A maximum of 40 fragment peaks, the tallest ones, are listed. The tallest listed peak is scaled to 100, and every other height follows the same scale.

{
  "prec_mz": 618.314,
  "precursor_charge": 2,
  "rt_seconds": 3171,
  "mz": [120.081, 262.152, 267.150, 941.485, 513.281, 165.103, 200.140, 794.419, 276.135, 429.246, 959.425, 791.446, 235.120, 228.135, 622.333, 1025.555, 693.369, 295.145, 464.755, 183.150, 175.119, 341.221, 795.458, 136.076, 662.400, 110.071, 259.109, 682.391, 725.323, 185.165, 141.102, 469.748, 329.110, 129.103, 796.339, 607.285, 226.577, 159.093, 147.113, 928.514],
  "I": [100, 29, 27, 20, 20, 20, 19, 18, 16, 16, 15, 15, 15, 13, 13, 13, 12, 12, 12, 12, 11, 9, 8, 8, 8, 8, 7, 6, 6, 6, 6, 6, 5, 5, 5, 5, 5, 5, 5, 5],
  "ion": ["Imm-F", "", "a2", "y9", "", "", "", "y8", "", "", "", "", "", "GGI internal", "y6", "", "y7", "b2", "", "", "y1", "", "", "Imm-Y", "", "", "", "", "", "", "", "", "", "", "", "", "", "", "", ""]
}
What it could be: {"FFFTAGGGIYR": 0.99}
PTMs: none | Elemental formula: C61H82N14O14 | Theoretical neutral mass: 1234.6135 Da | Share of listed intensity explained: 43% | Cleavages seen: 5 of 10 | Order not fixed by the main ion series: G6-Y10

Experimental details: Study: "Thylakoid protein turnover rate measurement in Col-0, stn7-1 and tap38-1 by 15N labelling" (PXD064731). The specimen is from Arabidopsis thaliana. Experimental condition: strain: Col-0; genotype: wild type; treatment: 15N metabolic labelling. Cleaved with trypsin. MS2 spectra: HCD, acquired on Orbitrap Exploris 240.